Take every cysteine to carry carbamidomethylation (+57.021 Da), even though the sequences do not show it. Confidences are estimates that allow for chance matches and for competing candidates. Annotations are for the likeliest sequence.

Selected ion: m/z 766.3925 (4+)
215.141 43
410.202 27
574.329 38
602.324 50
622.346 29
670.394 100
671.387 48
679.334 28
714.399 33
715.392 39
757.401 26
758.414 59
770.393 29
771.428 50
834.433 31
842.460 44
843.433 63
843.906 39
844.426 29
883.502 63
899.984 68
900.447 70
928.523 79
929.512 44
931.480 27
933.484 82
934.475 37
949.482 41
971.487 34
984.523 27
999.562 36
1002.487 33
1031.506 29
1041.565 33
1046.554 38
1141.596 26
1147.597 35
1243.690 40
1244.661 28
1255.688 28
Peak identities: y5 at 574.33; y9 at 933.48; y10 at 1046.55; y13++ at 679.33; y18++ at 949.48; b11 at 1002.49; b5-H2O at 410.20; a2 at 215.14
Matches:
  ELGGAIDFGAAYVLEQASSHIGNSTQATVR (0.60)

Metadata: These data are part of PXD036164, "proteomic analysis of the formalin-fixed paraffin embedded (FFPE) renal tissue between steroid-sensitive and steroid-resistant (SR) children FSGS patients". Sampled organism(s): Homo sapiens. The protease used was trypsin. Spectra from Q Exactive HF, fragmentation method HCD.